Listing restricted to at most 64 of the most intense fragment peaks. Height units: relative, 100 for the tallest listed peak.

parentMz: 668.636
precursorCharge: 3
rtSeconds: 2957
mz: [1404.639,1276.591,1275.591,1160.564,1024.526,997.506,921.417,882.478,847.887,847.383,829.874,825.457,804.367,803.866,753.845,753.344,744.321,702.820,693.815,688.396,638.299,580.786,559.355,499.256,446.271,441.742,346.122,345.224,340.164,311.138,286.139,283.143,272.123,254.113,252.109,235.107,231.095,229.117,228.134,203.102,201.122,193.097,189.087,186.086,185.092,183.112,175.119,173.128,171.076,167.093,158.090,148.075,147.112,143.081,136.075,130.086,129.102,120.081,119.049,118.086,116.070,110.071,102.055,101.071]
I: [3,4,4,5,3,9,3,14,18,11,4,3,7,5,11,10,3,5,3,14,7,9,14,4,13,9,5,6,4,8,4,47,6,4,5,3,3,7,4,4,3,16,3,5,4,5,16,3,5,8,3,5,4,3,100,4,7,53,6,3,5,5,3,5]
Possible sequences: {"YFSTTEDYDH(+57.02)EITGLR": 0.90}
Modified residues: carbamidomethylation on H10; Matched intensity: 77%
Identified fragments: 102.055 immonium E | 110.071 immonium H | 120.081 immonium F | 136.075 immonium Y | 158.090 y1-NH3 | 171.076 internal-ST-H2O | 175.119 y1 | 185.092 internal-TT-H2O | 189.087 internal-ST | 203.102 internal-TT | 231.095 internal-TE | 235.107 internal-FS | 283.143 a2 | 311.138 b2 | 345.224 y3 | 346.122 internal-TED | 441.742 y7++ | 446.271 y4 | 499.256 y8++ | 559.355 y5 | 580.786 y9++ | 638.299 y10++ | 688.396 y6 | 693.815 y11-H2O++ | 702.820 y11++ | 753.344 y12++ | 753.845 y12++ isotope | 803.866 y13++ | 804.367 y13++ isotope | 847.383 y14++ | 847.887 y14++ isotope | 882.478 y7 | 997.506 y8 | 1160.564 y9 | 1275.591 y10 | 1276.591 y10 isotope | 1404.639 y11

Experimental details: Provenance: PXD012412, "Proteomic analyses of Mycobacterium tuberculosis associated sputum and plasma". Organisms in this study: Mycobacterium tuberculosis and Homo sapiens. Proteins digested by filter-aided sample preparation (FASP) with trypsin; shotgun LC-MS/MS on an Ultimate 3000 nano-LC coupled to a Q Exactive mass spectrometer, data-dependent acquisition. Conditions of this sample: extract: FASP tryptic digest. Digested with trypsin. Note that the data were acquired on Q Exactive with HCD fragmentation.